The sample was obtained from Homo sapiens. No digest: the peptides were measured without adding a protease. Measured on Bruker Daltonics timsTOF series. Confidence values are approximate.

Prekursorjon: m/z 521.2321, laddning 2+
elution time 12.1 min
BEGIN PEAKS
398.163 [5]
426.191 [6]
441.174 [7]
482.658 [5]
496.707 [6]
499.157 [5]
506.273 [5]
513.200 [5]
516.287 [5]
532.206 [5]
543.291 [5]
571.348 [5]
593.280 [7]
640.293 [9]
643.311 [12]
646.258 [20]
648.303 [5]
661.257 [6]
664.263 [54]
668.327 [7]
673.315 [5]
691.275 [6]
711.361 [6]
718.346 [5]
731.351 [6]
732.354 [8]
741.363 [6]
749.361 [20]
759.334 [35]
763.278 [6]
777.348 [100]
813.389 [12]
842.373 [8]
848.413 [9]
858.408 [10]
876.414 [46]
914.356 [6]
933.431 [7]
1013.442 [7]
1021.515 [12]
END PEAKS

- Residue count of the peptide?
  The peptide has 9 residues.

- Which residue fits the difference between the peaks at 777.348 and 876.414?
  The match is valine (V): gap 99.066, residue mass 99.068.

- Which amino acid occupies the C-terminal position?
  Methionine, M.

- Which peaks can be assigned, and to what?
  718.35 y6, 664.26 b6, 777.35 b7, 876.41 b8, 711.36 y7-CH4SO, 532.21 b5-H2O, 646.26 b6-H2O, 759.33 b7-H2O, 858.41 b8-H2O, 749.36 a7, 398.16 GPEN internal

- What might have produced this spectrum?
  EHGPENIVM(ox) - 99%

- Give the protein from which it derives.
  Ras-related protein Rab-31 (RAB31, Q13636), residues 106 to 114.

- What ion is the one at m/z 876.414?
  m/z 876.414 is assigned as b8, that is, the first 8 residues (EHGPENIV), charge 1+.

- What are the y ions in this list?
  y6.

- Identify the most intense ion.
  Peak at m/z 777.348, assigned b7: the first 7 residues (EHGPENI), charge 1+.